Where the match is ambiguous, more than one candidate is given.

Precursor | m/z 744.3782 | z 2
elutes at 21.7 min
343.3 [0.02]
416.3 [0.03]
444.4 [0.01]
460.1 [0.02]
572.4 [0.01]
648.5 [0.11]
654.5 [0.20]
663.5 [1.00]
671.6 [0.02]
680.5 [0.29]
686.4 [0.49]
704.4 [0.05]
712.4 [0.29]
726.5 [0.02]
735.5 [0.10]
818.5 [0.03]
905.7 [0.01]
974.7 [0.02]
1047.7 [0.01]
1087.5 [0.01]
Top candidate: [TMT6plex]-LTM[Oxidation]QVSS[Phospho]LQR (fair, 80%); or [TMT6plex]-LTM[Oxidation]QVS[Phospho]SLQR (speculative, 10%)
These differ only in where the modification sits.
Protein match: Protein DEK (DEK, P35659) | Precursor neutral mass: 1486.742 Da
Peak identities for the first candidate: 343.3 (b1); 416.3 (y3); 572.4 (y5-H3PO4); 671.6 (y6-H3PO4); 735.5 (precursor-H2O 2+); 818.5 (b5); 974.7 (b7-H3PO4)

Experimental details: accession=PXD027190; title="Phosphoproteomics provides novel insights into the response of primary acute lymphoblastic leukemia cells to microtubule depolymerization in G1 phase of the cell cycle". Organism of origin: Homo sapiens. The study asks which protein expression and phosphorylation changes follow microtubule depolymerization by vincristine in G1-phase primary acute lymphoblastic leukemia cells. Elutriated G1 cells were treated with vehicle or vincristine for 12 h, with or without palbociclib pretreatment to block death induction, in biological triplicate and measured by TMT-multiplexed phosphoproteomics and total proteomics. The sample: strain: ALL-5 primary acute lymphoblastic leukemia cells; material: cells (G1 phase, elutriated); health: acute lymphoblastic leukemia; medium: Iscove's Modified Dulbecco's Medium with supplements; extract: phosphopeptide enriched (TiO2 and Fe-NTA). The digest was prepared with trypsin. Mass spectrometer: Orbitrap Fusion Lumos. The fragment scans are low resolution (about ±0.5 m/z).